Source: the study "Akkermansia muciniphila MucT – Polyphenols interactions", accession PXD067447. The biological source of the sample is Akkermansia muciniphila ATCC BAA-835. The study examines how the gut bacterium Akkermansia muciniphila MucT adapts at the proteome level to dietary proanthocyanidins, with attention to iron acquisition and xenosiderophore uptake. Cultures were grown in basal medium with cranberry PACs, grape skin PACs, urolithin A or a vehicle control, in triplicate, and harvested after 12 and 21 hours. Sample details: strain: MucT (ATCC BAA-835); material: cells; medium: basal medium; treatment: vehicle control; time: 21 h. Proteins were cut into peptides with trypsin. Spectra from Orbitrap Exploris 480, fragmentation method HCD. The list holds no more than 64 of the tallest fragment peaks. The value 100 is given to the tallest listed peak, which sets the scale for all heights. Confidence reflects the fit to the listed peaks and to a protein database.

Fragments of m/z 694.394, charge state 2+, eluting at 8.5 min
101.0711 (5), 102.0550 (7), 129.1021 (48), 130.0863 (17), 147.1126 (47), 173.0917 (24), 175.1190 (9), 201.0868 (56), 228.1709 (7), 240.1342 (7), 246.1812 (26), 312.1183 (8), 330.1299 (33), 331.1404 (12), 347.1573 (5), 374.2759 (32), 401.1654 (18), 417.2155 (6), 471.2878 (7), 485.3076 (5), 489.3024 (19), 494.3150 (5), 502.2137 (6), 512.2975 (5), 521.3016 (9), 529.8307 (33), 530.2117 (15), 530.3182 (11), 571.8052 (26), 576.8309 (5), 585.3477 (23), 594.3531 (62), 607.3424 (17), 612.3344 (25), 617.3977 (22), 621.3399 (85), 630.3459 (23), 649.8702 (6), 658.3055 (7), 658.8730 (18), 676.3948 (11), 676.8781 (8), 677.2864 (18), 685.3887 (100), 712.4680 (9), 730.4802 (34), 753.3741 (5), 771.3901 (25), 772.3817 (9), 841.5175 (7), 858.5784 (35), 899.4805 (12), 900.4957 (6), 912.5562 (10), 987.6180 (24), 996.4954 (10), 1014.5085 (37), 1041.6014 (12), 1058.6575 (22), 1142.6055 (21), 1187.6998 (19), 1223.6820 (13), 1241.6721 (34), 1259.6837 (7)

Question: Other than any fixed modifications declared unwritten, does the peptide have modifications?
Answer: None.

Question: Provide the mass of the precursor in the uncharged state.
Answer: 1386.773 Da, obtained as 2 × (m/z − 1.00728).

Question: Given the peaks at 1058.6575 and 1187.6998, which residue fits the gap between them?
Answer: A difference of 129.0423 is observed; it matches glutamate (E), residue mass 129.0426.

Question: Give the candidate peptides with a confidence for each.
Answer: AEEAEKLKDKVK
Match confidence: 0.99

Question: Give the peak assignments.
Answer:
147.1126 → y1 +K
246.1812 → y2 +V
374.2759 → y3 +K
489.3024 → y4 +D
617.3977 → y5 +K
730.4802 → y6 +L
858.5784 → y7 +K
987.6180 → y8 +E
494.3150 → y8^2
1058.6575 → y9 +A
529.8307 → y9^2
1187.6998 → y10 +E
594.3531 → y10^2
658.8730 → y11^2 +E
201.0868 → b2 +AE
330.1299 → b3 +E
401.1654 → b4 +A
530.2117 → b5 +E
658.3055 → b6 +K
771.3901 → b7 +L
899.4805 → b8 +K
1014.5085 → b9 +D
1142.6055 → b10 +K
571.8052 → b10^2
1241.6721 → b11 +V
621.3399 → b11^2
129.1021 → y1-H2O
130.0863 → y1-NH3
228.1709 → y2-H2O
471.2878 → y4-H2O
712.4680 → y6-H2O
485.3076 → y8-H2O^2
585.3477 → y10-H2O^2
649.8702 → y11-H2O^2
312.1183 → b3-H2O
753.3741 → b7-H2O
996.4954 → b9-H2O
612.3344 → b11-H2O^2
173.0917 → a2
502.2137 → a5
685.3887 → parent-H2O^2
102.0550 → imm E